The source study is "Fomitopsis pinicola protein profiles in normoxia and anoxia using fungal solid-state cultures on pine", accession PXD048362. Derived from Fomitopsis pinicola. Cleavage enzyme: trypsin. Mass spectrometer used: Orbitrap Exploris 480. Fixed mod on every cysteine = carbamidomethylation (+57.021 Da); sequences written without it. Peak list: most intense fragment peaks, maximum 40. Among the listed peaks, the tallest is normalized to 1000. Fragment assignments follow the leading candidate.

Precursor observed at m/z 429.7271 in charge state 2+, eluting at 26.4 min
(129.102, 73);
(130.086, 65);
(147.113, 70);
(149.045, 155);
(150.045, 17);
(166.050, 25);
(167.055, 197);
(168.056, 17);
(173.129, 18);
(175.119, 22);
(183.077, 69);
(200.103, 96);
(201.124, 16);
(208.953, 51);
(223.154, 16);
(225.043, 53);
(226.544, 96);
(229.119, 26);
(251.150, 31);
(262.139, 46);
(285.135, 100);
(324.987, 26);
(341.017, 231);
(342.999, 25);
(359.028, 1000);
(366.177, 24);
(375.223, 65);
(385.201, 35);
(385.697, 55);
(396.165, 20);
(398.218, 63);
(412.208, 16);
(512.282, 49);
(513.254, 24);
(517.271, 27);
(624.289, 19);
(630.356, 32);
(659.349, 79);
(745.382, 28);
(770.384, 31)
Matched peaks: 129.102 [y1-H2O], 130.086 [y1-NH3], 147.113 [y1], 183.077 [b2-NH3], 200.103 [b2], 262.139 [y2], 366.177 [HLD internal], 375.223 [y3], 385.201 [y6-H2O^2], 385.697 [y6-NH3^2], 398.218 [FHL internal], 512.282 [y4], 659.349 [y5], 770.384 [y6-NH3]
Peptide matches: {"AQFHLDK": "99%"}
Mods: none | Calculated monoisotopic mass: 857.4396 Da | Precursor error: +0.1 ppm | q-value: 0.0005 | Source protein: Uncharacterized protein (FOMPIDRAFT_124342, S8F960) | Termini: one end was not made by the enzyme | Order not shown by the fragments: A1-Q2